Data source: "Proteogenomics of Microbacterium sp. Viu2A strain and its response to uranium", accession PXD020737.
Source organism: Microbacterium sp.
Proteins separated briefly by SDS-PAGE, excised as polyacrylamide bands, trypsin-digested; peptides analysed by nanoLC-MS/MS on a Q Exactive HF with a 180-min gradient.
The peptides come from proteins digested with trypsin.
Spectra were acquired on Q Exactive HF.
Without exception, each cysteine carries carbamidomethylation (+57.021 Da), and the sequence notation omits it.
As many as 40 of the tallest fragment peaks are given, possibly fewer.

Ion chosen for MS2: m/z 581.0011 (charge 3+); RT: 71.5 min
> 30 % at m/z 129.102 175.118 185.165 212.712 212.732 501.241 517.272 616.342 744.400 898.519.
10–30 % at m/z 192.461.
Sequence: LKVEDVTLVQVASPSR (prob. 0.90)
Mods: none; Monoisotopic mass: 1739.9781 Da; Precursor error: +1.9 ppm; Precursor neutral mass: 1739.981 Da
Fragment matches:
- y1, 175.118
- y5, 517.272
- y6, 616.342
- y7, 744.400
- b8, 898.519